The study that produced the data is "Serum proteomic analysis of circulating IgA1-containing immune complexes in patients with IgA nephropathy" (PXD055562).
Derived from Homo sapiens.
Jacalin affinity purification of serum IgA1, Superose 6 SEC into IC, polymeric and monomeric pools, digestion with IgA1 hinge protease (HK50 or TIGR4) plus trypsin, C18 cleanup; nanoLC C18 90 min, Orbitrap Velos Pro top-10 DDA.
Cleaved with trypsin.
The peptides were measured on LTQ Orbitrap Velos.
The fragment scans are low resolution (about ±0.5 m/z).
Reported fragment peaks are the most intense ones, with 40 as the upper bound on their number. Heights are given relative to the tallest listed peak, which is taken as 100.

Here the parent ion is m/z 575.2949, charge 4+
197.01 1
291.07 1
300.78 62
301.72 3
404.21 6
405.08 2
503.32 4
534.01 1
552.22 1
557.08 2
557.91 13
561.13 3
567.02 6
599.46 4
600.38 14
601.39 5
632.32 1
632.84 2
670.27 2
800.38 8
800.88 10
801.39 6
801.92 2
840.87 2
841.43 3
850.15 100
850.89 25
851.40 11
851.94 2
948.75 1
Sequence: FLHVPDTFEGHFDGVPVISKG (prob. 90%)
Formula: C108H156N26O30
Error: +1.1 ppm
Matched intensity: 70%
Bonds covered: 4 of 20
Protein: Inter-alpha-trypsin inhibitor heavy chain H2 (ITIH2, P19823)
Position in protein: 223-243
Organism: Homo sapiens
Measured neutral mass: 2297.150 Da
Labelled peaks: {"300.78": "y6(2+)", "404.21": "y4", "405.08": "y4+i", "503.32": "y5", "567.02": "b15(3+)", "599.46": "b16(3+)", "600.38": "y6", "601.39": "y6+i", "800.38": "b14(2+)", "840.87": "b15-18(2+)", "850.15": "b15(2+)"}